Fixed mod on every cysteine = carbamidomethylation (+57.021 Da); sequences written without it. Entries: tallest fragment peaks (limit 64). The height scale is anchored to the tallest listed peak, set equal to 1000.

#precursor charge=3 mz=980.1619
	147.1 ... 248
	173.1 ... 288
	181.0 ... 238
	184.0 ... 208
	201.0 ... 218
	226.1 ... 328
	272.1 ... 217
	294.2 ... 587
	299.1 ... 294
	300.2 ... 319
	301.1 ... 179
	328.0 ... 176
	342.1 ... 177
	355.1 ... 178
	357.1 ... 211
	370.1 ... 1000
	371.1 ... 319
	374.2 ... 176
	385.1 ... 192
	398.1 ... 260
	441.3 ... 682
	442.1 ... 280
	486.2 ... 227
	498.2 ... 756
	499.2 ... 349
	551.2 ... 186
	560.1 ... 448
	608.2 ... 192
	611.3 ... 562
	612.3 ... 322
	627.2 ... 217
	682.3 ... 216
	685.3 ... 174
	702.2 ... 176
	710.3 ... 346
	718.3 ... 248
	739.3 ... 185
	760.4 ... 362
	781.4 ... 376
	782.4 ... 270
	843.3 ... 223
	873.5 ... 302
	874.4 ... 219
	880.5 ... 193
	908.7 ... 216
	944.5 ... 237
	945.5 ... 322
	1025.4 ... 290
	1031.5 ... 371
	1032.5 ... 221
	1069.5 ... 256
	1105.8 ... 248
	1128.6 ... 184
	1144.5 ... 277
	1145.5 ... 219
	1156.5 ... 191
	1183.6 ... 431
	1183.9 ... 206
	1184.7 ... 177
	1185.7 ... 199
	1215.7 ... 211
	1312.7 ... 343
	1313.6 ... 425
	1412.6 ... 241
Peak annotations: y1+ = 147.1; y2+ = 294.2; y3+ = 441.3; y4+ = 498.2; y5+ = 611.3; y6+ = 710.3; y7+ = 781.4; y8+ = 880.5; y11+ = 1183.6; y12+ = 1312.7; b3+ = 299.1; b4+ = 370.1; b10+ = 944.5; b2-H2O+ = 184.0; a4+ = 342.1; b4+ iso1 = 371.1; y3+ iso1 = 442.1
Peptide: [+43.0058]-TGPAASTLSDGAAAEALVESSEVAVIGFFK
Confidence: tentative, 40%
Neutral mass: 2937.464 Da

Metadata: Proteolysis was carried out with trypsin. Ions fragmented via HCD. Low-resolution MS/MS; allow 0.5 m/z on fragment masses.